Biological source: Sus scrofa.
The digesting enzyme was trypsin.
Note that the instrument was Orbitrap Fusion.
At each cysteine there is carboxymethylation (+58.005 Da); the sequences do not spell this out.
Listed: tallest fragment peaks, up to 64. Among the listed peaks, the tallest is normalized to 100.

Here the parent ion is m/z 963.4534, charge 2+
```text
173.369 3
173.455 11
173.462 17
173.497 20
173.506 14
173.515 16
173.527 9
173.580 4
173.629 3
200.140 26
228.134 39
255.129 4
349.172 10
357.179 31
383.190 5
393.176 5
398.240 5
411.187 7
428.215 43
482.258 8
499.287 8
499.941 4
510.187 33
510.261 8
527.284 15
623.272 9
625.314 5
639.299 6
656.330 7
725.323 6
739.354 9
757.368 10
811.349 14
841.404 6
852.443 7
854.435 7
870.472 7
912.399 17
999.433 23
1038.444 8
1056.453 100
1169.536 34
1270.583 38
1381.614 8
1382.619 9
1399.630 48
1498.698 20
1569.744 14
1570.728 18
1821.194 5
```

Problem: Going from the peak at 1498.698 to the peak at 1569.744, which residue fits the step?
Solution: Subtraction gives 71.046, which matches the residue mass of alanine (A) (71.037).

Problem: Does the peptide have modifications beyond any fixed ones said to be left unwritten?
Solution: No, nothing to report.

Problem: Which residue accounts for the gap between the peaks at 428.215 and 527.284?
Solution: Gap: 99.069 | Match: valine (V) | Residue mass: 99.068

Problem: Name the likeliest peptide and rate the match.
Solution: NLEAVETLGSTSTICSDK
P(correct): 99%

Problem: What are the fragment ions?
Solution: y10 at 1056.453, y13 at 1399.630, b4 at 428.215, b2 at 228.134, y12 at 1270.583, y11 at 1169.536, y4 at 510.187, b3 at 357.179, a2 at 200.140, y9 at 999.433, y14 at 1498.698, y8 at 912.399, b5 at 527.284, y15 at 1569.744, y7 at 811.349, y3 at 349.172, b7 at 757.368, y13-NH3 at 1382.619, y5 at 623.272, b7-H2O at 739.354, b5-NH3 at 510.261, y10-H2O at 1038.444, y13-H2O at 1381.614, a5 at 499.287, b6 at 656.330, b4-NH3 at 411.187, b8-H2O at 852.443, b6-NH3 at 639.299

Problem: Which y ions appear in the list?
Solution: y3, y4, y5, y7, y8, y9, y10, y11, y12, y13, y14 and y15.